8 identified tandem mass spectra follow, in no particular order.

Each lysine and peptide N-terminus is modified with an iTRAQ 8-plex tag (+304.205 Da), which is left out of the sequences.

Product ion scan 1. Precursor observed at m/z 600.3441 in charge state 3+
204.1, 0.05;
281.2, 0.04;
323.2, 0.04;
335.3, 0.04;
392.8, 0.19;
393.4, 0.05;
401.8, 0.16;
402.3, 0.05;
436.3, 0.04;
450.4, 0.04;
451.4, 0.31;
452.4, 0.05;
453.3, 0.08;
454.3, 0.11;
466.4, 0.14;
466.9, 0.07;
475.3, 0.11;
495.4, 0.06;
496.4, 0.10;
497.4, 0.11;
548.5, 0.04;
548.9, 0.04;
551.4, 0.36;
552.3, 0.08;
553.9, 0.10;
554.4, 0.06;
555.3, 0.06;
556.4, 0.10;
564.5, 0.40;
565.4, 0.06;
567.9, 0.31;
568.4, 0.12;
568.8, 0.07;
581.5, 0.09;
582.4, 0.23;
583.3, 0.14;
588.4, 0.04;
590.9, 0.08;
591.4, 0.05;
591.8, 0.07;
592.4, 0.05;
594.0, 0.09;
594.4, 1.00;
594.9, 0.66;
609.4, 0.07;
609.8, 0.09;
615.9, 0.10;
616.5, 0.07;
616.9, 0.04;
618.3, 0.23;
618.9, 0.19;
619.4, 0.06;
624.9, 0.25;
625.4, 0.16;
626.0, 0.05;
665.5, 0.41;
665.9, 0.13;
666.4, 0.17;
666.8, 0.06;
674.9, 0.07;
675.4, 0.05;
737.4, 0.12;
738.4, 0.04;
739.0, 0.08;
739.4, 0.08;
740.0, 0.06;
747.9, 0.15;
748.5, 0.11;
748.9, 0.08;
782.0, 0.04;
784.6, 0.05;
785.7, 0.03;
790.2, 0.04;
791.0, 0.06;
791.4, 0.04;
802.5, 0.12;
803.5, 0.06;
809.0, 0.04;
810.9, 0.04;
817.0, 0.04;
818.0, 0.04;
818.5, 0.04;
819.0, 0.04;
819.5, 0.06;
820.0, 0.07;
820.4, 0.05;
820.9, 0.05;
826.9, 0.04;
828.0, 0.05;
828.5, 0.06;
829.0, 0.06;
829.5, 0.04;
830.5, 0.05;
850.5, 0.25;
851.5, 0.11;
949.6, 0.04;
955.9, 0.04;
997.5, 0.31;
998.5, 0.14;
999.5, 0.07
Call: MDWIFHTIK
Estimated probability: 99%
Bonds covered: 8 of 8 | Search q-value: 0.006 | Source protein: Phosphatidylinositol 4,5-bisphosphate 3-kinase catalytic subunit alpha isoform (Pik3ca, P42337)
Fragment annotation:
392.8: y4-H2O++
401.8: y4++
436.3: b1+
451.4: y1+
452.4: y1+ M+1
466.4: y5-H2O++
475.3: y5++
551.4: b2+
552.3: b2+ M+1
564.5: y2+
565.4: y2+ M+1
567.9: b6++
594.4: prec-H2O+++
615.9: y7-H2O++
618.3: b7++
624.9: y7++
665.5: y3+
665.9: b8-H2O++
674.9: b8++
737.4: b3+
738.4: b3+ M+1
802.5: y4+
803.5: y4+ M+1
850.5: b4+
851.5: b4+ M+1
949.6: y5+
997.5: b5+
998.5: b5+ M+1

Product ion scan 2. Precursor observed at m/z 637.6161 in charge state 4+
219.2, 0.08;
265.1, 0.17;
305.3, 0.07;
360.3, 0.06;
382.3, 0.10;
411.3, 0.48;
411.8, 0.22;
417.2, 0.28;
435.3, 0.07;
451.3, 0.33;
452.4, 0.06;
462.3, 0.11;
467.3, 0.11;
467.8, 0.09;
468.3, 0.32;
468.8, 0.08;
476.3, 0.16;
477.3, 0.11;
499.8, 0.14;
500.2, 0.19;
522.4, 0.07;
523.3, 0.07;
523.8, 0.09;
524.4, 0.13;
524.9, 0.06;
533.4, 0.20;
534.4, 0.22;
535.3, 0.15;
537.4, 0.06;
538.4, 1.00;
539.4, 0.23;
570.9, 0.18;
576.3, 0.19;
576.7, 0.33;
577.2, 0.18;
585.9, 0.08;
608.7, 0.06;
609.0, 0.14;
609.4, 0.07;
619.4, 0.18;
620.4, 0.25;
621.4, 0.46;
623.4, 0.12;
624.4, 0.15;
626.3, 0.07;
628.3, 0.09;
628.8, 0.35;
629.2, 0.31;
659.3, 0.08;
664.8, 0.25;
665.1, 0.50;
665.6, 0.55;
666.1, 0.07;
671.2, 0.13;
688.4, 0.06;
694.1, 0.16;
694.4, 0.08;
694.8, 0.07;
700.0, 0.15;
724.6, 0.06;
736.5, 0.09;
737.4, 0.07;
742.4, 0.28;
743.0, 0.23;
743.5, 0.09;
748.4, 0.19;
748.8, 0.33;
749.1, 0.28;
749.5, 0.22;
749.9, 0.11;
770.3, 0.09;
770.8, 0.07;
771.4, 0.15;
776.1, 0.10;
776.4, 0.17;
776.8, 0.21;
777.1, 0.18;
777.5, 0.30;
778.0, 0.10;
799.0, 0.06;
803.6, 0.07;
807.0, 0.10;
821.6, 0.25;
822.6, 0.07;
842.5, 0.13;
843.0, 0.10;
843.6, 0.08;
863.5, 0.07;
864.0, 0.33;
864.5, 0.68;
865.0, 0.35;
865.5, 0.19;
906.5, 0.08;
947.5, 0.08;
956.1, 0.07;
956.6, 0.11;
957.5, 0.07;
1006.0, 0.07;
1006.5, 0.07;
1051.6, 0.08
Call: NGFIQSLKDDPSVSK
Estimated probability: 99%
Bonds covered: 12 of 14 | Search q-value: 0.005 | Source protein: Immunoglobulin G-binding protein A (spa, P38507)
Fragment annotation:
411.3: y5++
451.3: y1+
452.4: y1+ M+1
476.3: b2+
538.4: y2+
539.4: y2+ M+1
620.4: y3-NH3+
623.4: b3+
724.6: y4+
736.5: b4+
742.4: y8++
748.8: b8++
799.0: y9++
803.6: y5-H2O+
821.6: y5+
822.6: y5+ M+1
842.5: y10++
864.0: b10++
864.5: b5+
906.5: y11++
956.1: b12++
1051.6: y7+

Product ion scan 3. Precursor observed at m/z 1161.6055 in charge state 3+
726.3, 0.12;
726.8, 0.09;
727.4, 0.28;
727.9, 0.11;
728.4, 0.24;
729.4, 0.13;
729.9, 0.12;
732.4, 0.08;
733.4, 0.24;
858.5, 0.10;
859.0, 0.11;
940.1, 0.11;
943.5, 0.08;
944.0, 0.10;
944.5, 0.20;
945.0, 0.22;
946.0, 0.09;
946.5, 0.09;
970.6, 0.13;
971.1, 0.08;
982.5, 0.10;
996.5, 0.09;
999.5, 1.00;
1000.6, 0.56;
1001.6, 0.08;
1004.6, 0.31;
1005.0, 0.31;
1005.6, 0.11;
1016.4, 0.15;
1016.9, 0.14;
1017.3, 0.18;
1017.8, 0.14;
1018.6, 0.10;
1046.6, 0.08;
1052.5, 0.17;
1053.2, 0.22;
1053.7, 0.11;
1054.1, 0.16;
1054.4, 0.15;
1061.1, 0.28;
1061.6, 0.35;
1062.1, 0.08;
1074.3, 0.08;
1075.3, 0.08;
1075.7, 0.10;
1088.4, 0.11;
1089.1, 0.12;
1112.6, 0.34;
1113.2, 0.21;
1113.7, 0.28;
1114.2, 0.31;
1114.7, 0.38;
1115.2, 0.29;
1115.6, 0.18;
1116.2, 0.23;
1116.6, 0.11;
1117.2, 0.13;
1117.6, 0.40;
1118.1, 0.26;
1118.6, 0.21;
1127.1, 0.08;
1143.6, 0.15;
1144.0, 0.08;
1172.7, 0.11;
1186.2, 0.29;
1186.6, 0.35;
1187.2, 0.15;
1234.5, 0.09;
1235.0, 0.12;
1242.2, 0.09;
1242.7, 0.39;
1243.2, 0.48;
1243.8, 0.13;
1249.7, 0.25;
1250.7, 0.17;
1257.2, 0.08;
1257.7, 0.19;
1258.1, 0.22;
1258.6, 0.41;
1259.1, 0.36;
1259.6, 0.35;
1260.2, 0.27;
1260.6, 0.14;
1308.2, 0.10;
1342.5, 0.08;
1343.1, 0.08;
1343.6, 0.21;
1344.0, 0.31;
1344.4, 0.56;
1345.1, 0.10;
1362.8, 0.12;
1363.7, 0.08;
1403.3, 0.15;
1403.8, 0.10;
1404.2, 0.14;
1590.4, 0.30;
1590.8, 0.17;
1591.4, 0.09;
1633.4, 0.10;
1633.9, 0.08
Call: FNKEQQNAFYEILHLPNLNEEQR
Estimated probability: 90%
Bonds covered: 9 of 22 | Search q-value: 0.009 | Source protein: Immunoglobulin G-binding protein A (spa, P38507)
Fragment annotation:
858.5: b9++
940.1: b10++
970.6: a3+
999.5: y8+
1000.6: y8+ M+1
1004.6: b11++
1061.1: b12++ or b21+++
1112.6: y9+
1114.7: y18++
1117.6: b13++
1186.2: b14++
1242.7: b15++
1249.7: y10+
1250.7: y10+ M+1
1362.8: y11+
1363.7: y11+ M+1
1590.8: b21++

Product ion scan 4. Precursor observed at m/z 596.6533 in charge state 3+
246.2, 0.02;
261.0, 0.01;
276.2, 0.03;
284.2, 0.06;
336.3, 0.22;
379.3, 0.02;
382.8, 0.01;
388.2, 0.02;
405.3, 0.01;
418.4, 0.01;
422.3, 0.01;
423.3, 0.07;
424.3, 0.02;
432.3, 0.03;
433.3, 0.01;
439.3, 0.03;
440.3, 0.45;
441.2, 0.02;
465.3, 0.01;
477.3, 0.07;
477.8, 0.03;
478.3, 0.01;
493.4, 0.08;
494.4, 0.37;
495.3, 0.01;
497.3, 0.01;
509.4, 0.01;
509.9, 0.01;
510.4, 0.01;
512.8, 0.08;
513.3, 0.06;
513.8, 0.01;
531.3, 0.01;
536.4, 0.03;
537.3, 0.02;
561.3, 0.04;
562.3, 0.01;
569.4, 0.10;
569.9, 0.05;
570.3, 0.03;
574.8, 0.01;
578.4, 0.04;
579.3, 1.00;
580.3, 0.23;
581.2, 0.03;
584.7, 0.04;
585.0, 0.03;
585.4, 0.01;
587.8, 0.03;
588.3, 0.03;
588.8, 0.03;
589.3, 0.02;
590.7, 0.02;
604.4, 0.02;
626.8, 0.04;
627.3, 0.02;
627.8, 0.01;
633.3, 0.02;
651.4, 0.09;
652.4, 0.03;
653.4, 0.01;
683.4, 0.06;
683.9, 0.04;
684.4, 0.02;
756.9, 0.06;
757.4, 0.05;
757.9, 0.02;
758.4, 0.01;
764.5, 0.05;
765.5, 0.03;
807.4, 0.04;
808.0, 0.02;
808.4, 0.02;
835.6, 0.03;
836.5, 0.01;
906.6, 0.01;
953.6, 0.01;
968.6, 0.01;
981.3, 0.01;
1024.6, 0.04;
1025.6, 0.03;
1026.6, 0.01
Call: GEIYDAAIDLFTR
Estimated probability: 90%
Bonds covered: 6 of 12 | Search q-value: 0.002 | Source protein: Phosphatidylinositol 4,5-bisphosphate 3-kinase catalytic subunit alpha isoform (Pik3ca, P42337)
Fragment annotation:
276.2: y2+
423.3: y3+
424.3: y3+ M+1
477.3: b6++
512.8: b7++
536.4: y4+
569.4: b8++
651.4: y5+
652.4: y5+ M+1
683.4: b10++
756.9: b11++
764.5: y6+
765.5: y6+ M+1
835.6: y7+
836.5: y7+ M+1
1024.6: b7+
1025.6: b7+ M+1

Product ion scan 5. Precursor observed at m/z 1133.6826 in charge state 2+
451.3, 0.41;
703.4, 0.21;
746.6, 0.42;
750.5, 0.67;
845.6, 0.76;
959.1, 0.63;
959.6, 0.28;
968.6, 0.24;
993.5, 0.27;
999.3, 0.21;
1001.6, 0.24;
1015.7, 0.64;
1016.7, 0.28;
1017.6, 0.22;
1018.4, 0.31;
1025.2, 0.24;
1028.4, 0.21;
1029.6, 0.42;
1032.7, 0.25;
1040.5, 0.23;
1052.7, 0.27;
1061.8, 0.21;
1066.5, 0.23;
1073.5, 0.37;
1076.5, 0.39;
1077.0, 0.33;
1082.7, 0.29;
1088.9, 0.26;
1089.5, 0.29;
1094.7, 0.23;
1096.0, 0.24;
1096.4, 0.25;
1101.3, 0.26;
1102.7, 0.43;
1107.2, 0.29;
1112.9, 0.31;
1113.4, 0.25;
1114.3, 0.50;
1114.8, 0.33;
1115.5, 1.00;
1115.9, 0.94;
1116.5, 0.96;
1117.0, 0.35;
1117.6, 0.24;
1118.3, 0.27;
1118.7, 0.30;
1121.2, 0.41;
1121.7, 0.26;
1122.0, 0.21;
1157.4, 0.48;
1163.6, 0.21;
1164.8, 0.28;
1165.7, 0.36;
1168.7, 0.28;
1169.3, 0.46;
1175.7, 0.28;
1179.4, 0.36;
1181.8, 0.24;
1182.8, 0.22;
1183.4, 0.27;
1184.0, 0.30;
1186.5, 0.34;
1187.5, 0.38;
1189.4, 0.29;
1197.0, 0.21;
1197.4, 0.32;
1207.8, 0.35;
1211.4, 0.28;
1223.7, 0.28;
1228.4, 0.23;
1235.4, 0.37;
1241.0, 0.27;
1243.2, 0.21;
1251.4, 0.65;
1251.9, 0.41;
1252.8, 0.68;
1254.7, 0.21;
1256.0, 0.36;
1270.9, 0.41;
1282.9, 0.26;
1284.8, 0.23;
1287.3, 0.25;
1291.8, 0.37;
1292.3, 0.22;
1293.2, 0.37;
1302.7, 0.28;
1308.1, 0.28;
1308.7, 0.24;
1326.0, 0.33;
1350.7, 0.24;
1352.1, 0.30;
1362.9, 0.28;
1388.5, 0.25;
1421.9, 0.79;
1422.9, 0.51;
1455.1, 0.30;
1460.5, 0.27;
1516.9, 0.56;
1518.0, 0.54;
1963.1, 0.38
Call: IQSLVGLSWIDWLK
Estimated probability: 90%
Bonds covered: 6 of 13 | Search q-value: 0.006 | Source protein: Phosphatidylinositol 4,5-bisphosphate 3-kinase catalytic subunit beta isoform (Pik3cb, Q8BTI9)
Fragment annotation:
451.3: y1+
746.6: b4+
750.5: y3+
845.6: b5+
1015.7: b7+
1016.7: b7+ M+1
1102.7: b8+
1164.8: y6+
1251.9: y7+
1421.9: y9+
1422.9: y9+ M+1
1516.9: b11+
1518.0: b11+ M+1

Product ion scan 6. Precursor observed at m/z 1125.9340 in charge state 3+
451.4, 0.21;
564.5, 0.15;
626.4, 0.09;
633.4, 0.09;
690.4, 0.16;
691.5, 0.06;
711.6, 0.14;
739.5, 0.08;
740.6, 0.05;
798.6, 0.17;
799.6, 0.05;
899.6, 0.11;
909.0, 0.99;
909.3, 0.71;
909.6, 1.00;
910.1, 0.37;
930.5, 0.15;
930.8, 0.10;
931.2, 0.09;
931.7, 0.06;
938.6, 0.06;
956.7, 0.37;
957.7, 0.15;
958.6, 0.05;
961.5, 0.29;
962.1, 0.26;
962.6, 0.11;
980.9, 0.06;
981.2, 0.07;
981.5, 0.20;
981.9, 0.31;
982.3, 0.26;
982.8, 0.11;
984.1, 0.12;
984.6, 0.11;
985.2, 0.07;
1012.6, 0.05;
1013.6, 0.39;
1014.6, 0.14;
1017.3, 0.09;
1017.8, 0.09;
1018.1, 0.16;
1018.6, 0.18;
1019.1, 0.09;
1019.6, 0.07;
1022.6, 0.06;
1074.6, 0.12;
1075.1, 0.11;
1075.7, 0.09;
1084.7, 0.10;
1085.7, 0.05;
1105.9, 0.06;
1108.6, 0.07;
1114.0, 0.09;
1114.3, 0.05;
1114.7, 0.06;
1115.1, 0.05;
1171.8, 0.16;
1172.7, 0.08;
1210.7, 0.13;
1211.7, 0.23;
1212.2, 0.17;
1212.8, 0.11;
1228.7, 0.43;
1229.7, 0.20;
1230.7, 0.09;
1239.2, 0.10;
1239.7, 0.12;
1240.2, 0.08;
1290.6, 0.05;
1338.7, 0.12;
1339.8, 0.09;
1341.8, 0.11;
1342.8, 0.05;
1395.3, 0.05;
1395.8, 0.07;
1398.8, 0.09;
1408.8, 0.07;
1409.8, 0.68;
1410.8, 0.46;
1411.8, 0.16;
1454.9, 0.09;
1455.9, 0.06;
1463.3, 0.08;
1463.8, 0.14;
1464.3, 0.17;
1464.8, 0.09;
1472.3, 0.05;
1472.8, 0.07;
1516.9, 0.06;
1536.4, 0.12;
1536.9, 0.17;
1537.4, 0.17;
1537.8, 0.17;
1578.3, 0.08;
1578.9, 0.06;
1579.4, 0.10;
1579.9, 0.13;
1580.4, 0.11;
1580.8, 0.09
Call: QEAGPPEPDLAPSSQLLLGSQGTSFLK
Estimated probability: 99%
Bonds covered: 17 of 26 | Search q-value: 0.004 | Source protein: Myocardin-related transcription factor A (Mrtfa, Q8K4J6)
Fragment annotation:
451.4: y1+
564.5: y2+
633.4: b3+
690.4: b4+
691.5: b4+ M+1
711.6: y3+
798.6: y4+
799.6: y4+ M+1
899.6: y5+
938.6: y6-H2O+
956.7: y6+
957.7: y6+ M+1
961.5: b16++
984.1: y16++
1013.6: b7+
1014.6: b7+ M+1
1018.1: b17++
1074.6: b18++
1084.7: y7+
1085.7: y7+ M+1
1171.8: y8+
1172.7: y8+ M+1
1210.7: b21++ or y9-H2O+
1211.7: y9-NH3+
1228.7: y9+
1229.7: y9+ M+1
1239.2: b22++
1338.7: b10+
1339.8: b10+ M+1
1341.8: y10+
1342.8: y10+ M+1
1409.8: b11+
1410.8: b11+ M+1
1454.9: y11+
1455.9: y11+ M+1
1463.3: b26++
1472.3: y26++

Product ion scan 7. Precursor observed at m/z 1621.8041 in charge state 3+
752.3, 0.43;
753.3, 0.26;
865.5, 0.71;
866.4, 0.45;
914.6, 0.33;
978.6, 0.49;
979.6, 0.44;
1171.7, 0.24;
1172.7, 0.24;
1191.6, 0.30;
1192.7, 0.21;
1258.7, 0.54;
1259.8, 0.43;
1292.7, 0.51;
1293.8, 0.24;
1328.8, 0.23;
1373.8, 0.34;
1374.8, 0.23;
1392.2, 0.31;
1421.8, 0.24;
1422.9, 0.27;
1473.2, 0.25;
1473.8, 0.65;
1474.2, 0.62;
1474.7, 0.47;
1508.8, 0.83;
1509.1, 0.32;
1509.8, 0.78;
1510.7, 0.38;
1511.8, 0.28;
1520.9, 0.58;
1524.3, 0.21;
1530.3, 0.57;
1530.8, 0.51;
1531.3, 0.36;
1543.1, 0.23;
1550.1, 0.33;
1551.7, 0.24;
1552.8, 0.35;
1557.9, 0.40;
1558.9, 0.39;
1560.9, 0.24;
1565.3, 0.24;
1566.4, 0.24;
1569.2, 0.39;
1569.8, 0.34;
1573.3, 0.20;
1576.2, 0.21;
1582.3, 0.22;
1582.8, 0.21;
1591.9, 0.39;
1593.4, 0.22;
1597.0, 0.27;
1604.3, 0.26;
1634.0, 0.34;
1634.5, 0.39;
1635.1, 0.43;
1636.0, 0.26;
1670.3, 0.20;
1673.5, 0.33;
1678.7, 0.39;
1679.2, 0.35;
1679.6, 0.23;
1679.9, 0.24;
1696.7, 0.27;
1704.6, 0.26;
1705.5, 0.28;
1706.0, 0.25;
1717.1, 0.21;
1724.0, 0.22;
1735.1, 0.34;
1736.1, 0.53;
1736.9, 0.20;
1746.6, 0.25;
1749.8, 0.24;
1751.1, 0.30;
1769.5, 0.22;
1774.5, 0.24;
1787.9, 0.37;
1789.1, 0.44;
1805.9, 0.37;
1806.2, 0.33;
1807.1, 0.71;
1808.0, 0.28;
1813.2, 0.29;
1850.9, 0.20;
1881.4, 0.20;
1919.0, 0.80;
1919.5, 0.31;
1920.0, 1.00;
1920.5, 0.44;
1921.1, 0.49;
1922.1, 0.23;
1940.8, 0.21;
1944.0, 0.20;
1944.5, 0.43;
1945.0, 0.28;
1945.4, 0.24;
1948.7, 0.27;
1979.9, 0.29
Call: LDNLQQEIDFLTALYQAELSQM[+15.9949]QTQISETNVILSM[+15.9949]DNNR
Estimated probability: 90%
Bonds covered: 15 of 38 | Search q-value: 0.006 | Source protein: Keratin, type II cytoskeletal 1 (KRT1, P04264)
Fragment annotation:
752.3: y6+
753.3: y6+ M+1
865.5: y7+
866.4: y7+ M+1
978.6: y8+
1191.6: y10+
1192.7: y10+ M+1
1258.7: b8+
1259.8: b8+ M+1
1292.7: y11+
1293.8: y11+ M+1
1373.8: b9+
1374.8: b9+ M+1
1421.8: y12+
1422.9: y12+ M+1
1473.2: y25++
1508.8: y13+
1520.9: b10+
1557.9: b24++
1565.3: y27++
1634.0: b11+
1678.7: b26++
1717.1: b12-H2O+
1735.1: b12+
1749.8: y15+
1850.9: y16+
1919.0: b14+

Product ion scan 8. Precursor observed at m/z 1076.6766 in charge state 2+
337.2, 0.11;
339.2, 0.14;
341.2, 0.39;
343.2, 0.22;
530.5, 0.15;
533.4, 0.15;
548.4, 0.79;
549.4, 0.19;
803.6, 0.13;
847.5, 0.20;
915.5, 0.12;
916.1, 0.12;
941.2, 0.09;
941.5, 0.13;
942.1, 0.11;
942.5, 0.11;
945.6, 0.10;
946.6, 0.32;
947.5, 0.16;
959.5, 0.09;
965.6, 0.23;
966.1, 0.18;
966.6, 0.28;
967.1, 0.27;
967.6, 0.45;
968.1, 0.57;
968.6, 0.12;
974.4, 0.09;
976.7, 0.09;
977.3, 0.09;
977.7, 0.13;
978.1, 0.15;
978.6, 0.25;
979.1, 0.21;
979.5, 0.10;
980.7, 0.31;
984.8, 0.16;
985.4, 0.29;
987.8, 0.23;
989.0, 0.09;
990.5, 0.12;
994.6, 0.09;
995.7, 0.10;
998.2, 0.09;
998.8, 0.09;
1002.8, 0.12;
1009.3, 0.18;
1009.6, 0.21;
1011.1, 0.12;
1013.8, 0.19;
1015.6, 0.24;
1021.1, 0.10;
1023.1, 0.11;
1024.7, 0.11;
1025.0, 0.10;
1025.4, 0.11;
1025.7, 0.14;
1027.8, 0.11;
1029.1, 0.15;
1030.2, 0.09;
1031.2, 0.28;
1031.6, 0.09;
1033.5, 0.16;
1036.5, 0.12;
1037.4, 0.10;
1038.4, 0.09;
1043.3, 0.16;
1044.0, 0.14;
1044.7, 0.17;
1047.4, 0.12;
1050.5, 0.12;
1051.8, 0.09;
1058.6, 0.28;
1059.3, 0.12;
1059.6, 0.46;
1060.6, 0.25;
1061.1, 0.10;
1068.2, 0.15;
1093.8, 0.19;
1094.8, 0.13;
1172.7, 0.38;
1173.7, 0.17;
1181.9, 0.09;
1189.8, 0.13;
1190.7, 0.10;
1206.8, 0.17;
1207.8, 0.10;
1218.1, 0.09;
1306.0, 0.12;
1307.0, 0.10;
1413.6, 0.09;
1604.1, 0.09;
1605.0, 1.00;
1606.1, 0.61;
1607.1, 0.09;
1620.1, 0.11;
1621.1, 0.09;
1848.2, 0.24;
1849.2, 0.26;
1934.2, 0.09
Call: EVWQVILKPK
Estimated probability: 99%
Bonds covered: 6 of 9 | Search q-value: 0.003 | Source protein: Insulin receptor substrate 1 (Irs1, P35569)
Fragment annotation:
533.4: b2+
548.4: y2+
549.4: y2+ M+1
847.5: b4+
946.6: b5+
947.5: b5+ M+1
980.7: y3+
1059.6: b6+
1060.6: b6+ M+1
1093.8: y4+
1094.8: y4+ M+1
1172.7: b7+
1173.7: b7+ M+1
1206.8: y5+
1207.8: y5+ M+1
1306.0: y6+
1307.0: y6+ M+1
1605.0: b8+
1606.1: b8+ M+1
1620.1: y8+
1621.1: y8+ M+1

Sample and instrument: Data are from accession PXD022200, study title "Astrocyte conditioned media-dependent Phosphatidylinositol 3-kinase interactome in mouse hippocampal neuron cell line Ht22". Sample from Mus musculus. The study asks which proteins bind neuronal PI3K in response to astrocyte-secreted signals. Light formalin crosslinking, p85 PI3K immunoprecipitation, urea denaturation, TCEP/4-vinylpyridine, trypsin digest, iTRAQ 8plex, pooled; C18 pH 2 cleanup plus high-pH RP fractions; 260-min nano-LC C18, Orbitrap Fusion SPS-MS3 reporter quantification. Sample conditions: strain: Ht22; material: cells; extract: PI3K p85 immunoprecipitate; mixed channels: astrocyte conditioned media x3, cell-free media x3, blocking-peptide negative control. Digested with trypsin. Fragmentation was carried out by CID, with Orbitrap Fusion as the instrument. Fragment tolerance: 0.5 m/z.